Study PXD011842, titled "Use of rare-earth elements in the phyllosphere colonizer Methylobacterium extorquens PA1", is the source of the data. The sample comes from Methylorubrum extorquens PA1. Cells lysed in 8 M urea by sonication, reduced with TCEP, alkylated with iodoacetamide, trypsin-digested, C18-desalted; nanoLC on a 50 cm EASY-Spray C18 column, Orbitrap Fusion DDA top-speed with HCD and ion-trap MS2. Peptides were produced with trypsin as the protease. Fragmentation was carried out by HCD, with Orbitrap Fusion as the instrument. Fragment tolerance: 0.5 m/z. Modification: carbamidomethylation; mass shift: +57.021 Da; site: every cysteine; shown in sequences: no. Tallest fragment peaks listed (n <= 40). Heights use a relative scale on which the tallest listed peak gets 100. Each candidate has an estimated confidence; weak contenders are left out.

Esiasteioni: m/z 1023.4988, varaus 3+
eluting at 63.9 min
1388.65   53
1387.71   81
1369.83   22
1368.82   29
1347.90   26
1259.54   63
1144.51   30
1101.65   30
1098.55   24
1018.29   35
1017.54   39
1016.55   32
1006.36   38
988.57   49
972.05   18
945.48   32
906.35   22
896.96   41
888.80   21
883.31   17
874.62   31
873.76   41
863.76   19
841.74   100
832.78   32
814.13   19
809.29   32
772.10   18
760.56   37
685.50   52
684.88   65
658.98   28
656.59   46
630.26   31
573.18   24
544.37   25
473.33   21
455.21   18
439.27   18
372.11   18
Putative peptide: ATERDDADAAQDQPTDGPLLDLTDAAVKR (99%)
Mods: none
Backbone bonds with an ion: 13 of 28
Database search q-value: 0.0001
Measured neutral mass: 3067.475 Da
Order taken from the database: A1-A9, P14-D16, P18-L19, T23-D24, A26-R29
Fragment assignments:
1388.65   53 b13 13C
1387.71   81 b13
1369.83   22 y13 13C
1368.82   29 y13
1347.90   26 unknown
1259.54   63 b12
1144.51   30 b11
1101.65   30 y10
1098.55   24 b21^2+ or y21^2+
1018.29   35 unknown
1017.54   39 parent-18^3+
1016.55   32 b10
1006.36   38 unknown
988.57   49 y9
972.05   18 unknown
945.48   32 b9
906.35   22 unknown
896.96   41 unknown
888.80   21 unknown
883.31   17 unknown
874.62   31 unknown
873.76   41 y8
863.76   19 unknown
841.74   100 y16^2+
832.78   32 unknown
814.13   19 unknown
809.29   32 unknown
772.10   18 unknown
760.56   37 y7
685.50   52 unknown
684.88   65 unknown
658.98   28 unknown
656.59   46 y12^2+
630.26   31 b12^2+
573.18   24 b5 or b11^2+
544.37   25 y5
473.33   21 y4
455.21   18 unknown
439.27   18 unknown
372.11   18 unknown